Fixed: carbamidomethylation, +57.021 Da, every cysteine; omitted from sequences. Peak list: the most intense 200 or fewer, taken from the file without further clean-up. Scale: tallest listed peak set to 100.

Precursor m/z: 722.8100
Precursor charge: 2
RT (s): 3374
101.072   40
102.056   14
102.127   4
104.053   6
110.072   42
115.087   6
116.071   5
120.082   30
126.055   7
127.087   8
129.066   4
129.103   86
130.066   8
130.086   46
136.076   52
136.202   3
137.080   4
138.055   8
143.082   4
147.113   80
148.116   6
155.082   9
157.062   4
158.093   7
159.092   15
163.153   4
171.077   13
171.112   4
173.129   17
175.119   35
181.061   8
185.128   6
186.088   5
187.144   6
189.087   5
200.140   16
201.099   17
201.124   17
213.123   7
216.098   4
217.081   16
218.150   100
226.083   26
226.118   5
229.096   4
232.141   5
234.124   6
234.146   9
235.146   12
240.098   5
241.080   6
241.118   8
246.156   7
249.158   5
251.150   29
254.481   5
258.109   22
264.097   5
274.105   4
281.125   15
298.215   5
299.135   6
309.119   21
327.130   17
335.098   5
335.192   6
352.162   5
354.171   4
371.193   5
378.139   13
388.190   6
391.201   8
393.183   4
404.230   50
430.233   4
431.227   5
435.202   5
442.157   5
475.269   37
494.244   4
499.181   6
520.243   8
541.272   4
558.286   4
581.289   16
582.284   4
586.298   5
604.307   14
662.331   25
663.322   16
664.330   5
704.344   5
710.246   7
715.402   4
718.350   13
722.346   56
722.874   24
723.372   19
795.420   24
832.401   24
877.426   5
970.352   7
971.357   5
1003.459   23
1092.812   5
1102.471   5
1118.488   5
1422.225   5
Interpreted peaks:
  101.07 immonium Q
  102.06 immonium E
  129.10 y1-H2O
  130.09 y1-NH3
  147.11 y1
  148.12 y1 iso1
  159.09 immonium W
  200.14 y2-H2O
  201.12 y2-NH3
  218.15 y2
  226.08 b2
  274.11 int(TDG)
  299.14 a3
  309.12 b3-H2O
  327.13 b3
  404.23 y3
  442.16 b4
  475.27 y4
  499.18 b5
  586.30 y5-H2O
  604.31 y5
  710.25 b7-NH3
  718.35 y6
  832.40 y7
  970.35 b9
  971.36 b9 iso1
  1003.46 y9
  1118.49 y10
Best hit: (pyro)-QNTDGNNNEAWAK
Conf.: high, 99%
Mods: cyclisation to pyroglutamate on the N-terminus | Molecular formula: C59H85N19O24 | Monoisotopic mass: 1443.6015 Da | Protein's organism: Homo sapiens | Precursor neutral mass: 1443.605 Da | Residues the ladder does not order: Q1-N2

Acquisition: Material from Homo sapiens was analysed. The sample: material: colon mucosa biopsy (sigmoid); clinical group: ulcerative colitis (non-inflamed tissue); method: nanoLC C18, Q Exactive Plus, positive DDA, label-free. Fragmentation type: HCD.